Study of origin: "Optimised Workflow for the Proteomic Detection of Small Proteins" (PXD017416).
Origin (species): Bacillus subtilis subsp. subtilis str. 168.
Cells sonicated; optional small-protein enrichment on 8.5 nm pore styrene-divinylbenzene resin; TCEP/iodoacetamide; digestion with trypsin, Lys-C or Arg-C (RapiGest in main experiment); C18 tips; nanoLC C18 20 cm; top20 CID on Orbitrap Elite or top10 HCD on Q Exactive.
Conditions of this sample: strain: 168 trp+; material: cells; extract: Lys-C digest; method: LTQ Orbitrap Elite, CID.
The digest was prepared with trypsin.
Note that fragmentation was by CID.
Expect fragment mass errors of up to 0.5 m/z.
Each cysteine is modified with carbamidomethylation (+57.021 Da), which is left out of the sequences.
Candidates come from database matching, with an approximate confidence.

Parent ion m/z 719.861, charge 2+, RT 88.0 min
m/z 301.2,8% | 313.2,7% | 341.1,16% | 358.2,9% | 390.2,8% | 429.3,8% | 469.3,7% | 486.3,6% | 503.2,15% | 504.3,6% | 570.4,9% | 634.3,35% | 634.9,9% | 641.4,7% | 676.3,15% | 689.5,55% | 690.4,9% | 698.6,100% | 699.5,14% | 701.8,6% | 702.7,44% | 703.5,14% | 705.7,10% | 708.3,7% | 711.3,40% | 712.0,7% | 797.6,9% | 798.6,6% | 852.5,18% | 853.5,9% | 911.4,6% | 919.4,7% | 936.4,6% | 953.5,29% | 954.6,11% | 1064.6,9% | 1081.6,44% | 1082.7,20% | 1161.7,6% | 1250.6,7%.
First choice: (+43.01)-KWQTYWLENK
P(correct): 0.80
Other candidates: K(+43.01)WQTYWLENK 0.10
Localization is not certain.
Fragment ions for the first candidate:
m/z 301.2,8% = ? | 313.2,7% = ? | 341.1,16% = b2-NH3 | 358.2,9% = b2 | 390.2,8% = y3 | 429.3,8% = ? | 469.3,7% = b3-NH3 | 486.3,6% = ? | 503.2,15% = y4 | 504.3,6% = y4 iso1 | 570.4,9% = b4-NH3 | 634.3,35% = y9^2 | 634.9,9% = ? | 641.4,7% = ? | 676.3,15% = ? | 689.5,55% = y5 | 690.4,9% = y5 iso1 | 698.6,100% = ? | 699.5,14% = ? | 701.8,6% = ? | 702.7,44% = ? | 703.5,14% = ? | 705.7,10% = ? | 708.3,7% = ? | 711.3,40% = parent-H2O^2 | 712.0,7% = ? | 797.6,9% = ? | 798.6,6% = ? | 852.5,18% = y6 | 853.5,9% = y6 iso1 | 911.4,6% = ? | 919.4,7% = b6-NH3 | 936.4,6% = ? | 953.5,29% = y7 | 954.6,11% = y7 iso1 | 1064.6,9% = y8-NH3 | 1081.6,44% = y8 | 1082.7,20% = y8 iso1 | 1161.7,6% = b8-NH3 | 1250.6,7% = y9-NH3.